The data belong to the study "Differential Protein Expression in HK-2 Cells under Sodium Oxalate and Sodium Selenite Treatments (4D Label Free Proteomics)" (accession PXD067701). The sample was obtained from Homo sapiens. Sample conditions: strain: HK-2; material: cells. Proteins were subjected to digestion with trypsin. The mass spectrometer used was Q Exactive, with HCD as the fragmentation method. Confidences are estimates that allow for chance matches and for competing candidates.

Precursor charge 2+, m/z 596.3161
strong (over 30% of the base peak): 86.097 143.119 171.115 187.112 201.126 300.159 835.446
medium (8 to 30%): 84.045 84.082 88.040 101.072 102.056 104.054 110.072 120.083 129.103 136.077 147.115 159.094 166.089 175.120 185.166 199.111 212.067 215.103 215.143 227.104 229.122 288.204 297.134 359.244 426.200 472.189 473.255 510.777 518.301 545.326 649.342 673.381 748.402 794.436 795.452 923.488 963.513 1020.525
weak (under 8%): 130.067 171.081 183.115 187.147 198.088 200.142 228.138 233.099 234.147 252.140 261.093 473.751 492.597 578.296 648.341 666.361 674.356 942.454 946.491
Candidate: DIQSVMTEIR, 0.99
Molecular formula: C49H86N14O18S
Precursor error: +17.7 ppm
Matched intensity: 43%
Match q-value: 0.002
Protein: Coatomer subunit beta (COPB1, P53618)
Taxon: Homo sapiens
Precursor neutral mass: 1190.618 Da
Order not fixed by the main ion series: D1-I2, T7-E8
Fragment matches:
84.045	imm(E-H2O)
86.097	imm(L/I)
88.040	a(1)
101.072	imm(Q)
102.056	imm(E)
104.054	imm(M)
175.120	y(1)
201.126	a(2)
229.122	b(2)
288.204	y(2)
426.200	b(4)-H2O
473.255	y(8)-H2O^2
518.301	y(4)
649.342	y(5)
748.402	y(6)
835.446	y(7)
946.491	y(8)-NH3
963.513	y(8)